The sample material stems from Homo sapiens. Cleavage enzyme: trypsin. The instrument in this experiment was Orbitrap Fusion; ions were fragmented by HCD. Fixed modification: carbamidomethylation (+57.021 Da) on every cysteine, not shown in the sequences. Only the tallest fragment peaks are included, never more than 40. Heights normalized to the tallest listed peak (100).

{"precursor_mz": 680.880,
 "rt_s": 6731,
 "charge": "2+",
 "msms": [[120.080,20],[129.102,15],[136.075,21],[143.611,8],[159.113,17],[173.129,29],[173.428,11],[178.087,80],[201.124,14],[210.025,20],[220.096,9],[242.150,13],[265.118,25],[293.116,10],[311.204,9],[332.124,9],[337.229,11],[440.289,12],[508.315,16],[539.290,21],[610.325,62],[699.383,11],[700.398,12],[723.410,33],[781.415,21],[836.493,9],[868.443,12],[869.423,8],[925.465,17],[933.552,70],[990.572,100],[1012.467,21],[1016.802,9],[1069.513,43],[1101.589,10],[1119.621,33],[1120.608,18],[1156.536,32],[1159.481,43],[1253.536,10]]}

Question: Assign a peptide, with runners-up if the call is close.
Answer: AGIEGPLLASDVGR[+6.0201]
Confidence: near certain, 99%

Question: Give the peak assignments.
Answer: 990.57 = y10, 933.55 = y9, 610.33 = y6, 723.41 = y7, 1119.62 = y11, 539.29 = y5, 242.15 = b3, 337.23 = y3, 1101.59 = y11-H2O, 836.49 = y8

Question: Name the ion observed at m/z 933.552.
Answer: The ion y9 gives the peak at m/z 933.552; it corresponds to the last 9 residues (PLLASDVGR), charge 1+.

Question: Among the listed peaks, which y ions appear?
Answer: y3, y5, y6, y7, y8, y9, y10 and y11.